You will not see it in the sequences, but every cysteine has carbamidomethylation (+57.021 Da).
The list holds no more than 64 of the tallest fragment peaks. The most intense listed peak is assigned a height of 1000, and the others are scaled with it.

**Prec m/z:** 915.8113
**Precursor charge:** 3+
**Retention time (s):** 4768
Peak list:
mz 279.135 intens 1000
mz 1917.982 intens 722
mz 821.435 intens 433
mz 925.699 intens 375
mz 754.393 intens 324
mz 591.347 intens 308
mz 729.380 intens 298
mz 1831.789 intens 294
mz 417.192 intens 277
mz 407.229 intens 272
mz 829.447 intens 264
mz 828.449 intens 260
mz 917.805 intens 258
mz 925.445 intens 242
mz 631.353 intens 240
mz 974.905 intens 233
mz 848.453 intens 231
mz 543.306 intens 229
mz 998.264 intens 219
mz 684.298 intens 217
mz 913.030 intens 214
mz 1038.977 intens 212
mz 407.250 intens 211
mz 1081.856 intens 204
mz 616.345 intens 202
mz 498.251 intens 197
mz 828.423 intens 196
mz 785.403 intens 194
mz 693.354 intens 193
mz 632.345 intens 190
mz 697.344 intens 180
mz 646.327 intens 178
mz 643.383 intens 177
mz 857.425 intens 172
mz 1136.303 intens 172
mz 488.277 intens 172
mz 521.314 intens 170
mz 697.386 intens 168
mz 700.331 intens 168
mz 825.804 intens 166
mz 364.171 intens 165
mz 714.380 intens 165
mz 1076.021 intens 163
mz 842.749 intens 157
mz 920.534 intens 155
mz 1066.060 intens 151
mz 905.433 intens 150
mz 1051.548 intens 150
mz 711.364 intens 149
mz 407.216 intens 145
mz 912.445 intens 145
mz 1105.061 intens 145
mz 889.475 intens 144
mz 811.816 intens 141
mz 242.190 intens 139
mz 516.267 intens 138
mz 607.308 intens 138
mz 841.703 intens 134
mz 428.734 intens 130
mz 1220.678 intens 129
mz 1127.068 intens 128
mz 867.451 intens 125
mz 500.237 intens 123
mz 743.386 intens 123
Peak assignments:
ion	m/z
y2	279.135
y3	407.229
b4	417.192
b5-H2O	498.251
b5	516.267
y5	591.347
y11^2	631.353
b7-H2O	711.364
b7	729.380
y7	821.435
b8	828.449
b8 M+1	829.447
b9-H2O	867.451
y9	1051.548
y21^2	1066.060
y19	1917.982
Peptide: SITDVVNVGIGGSDLGPLMVTEALKPY
Confidence: 90%
Also possible: none found
Modified residues: none
Chemical formula: C122H201N29O40S
Monoisotopic mass: 2744.4306 Da
Error: -6.8 ppm
Matched intensity: 36%
Backbone bonds with an ion: 11 of 26
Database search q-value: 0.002
Neutral mass: 2744.412 Da
Stretches of unproven order: S1-D4, G9-G16, P17-L18, M19-V20, T21-E22, A23-L24, P26-Y27

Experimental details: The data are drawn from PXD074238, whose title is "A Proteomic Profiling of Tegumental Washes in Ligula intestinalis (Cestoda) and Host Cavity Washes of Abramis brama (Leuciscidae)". The digest was prepared with trypsin. Analysis was carried out on timsTOF Pro.